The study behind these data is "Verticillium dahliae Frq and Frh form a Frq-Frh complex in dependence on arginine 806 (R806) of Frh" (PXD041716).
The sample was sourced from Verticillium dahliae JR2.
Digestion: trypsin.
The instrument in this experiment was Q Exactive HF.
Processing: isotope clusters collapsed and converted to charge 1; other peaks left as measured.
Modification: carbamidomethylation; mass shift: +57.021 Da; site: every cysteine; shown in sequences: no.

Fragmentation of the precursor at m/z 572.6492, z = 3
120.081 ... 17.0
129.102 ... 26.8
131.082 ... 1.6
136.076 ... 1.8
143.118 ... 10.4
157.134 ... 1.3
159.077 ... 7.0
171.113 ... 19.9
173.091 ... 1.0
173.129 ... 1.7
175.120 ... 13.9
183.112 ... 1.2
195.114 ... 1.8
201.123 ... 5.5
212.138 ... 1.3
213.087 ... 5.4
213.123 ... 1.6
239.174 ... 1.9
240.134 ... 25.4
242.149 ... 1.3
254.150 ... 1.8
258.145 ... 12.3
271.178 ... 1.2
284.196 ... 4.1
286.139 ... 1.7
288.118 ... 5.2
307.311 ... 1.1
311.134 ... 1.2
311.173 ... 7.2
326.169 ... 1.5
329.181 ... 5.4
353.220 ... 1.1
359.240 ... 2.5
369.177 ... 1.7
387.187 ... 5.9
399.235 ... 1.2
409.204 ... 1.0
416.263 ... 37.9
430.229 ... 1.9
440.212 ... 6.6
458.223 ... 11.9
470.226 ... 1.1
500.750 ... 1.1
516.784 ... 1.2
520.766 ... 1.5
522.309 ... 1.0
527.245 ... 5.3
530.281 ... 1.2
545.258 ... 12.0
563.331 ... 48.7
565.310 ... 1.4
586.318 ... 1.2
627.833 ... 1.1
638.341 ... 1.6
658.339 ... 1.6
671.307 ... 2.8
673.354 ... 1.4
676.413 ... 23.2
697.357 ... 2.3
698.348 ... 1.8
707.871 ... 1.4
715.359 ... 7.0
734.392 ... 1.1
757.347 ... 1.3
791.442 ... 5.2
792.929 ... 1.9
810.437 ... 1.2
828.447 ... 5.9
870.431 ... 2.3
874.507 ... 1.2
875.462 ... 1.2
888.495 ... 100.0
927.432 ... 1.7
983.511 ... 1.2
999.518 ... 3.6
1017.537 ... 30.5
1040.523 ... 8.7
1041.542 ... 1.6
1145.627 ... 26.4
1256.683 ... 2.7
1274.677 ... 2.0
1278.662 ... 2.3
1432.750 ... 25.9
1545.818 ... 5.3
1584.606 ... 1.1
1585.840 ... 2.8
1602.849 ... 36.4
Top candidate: IGLSAEKEPDIFGAIR - 0.99
Theoretical neutral mass: 1714.9254 Da | Mass error: +0.2 ppm | Explained intensity: 83% | Cleavages seen: 14 of 15 | Cleavage: one end was not made by the enzyme | Residues whose order the peaks leave open: A14-I15
Matched peaks: {"175.12": "y1", "359.24": "y3", "416.26": "y4", "563.33": "y5", "676.41": "y6", "791.44": "y7", "888.50": "y8", "1017.54": "y9", "1145.63": "y10", "1274.68": "y11", "673.35": "y12^2", "1432.75": "y13", "1545.82": "y14", "1602.85": "y15", "171.11": "b2", "284.20": "b3", "828.45": "b8", "1040.52": "b10", "520.77": "b10^2", "271.18": "y2-NH3", "399.24": "y4-NH3", "999.52": "y9-H2O", "707.87": "y13-H2O^2", "1585.84": "y15-NH3", "792.93": "y15-H2O^2", "353.22": "b4-H2O", "810.44": "b8-H2O", "143.12": "a2", "131.08": "int(SA-CO)", "159.08": "int(SA)", "173.13": "int(LS-CO)", "183.11": "int(LS-H2O)", "201.12": "int(LS)", "213.09": "int(PD)", "240.13": "int(EK-H2O)", "242.15": "int(GAI)", "258.15": "int(EK)", "288.12": "int(SAE)", "311.17": "int(AEK-H2O)", "326.17": "int(PDI)", "329.18": "int(AEK)", "369.18": "int(EKE-H2O)", "387.19": "int(EKE)", "458.22": "int(AEKE)", "470.23": "int(KEPD)", "120.08": "immonium F"}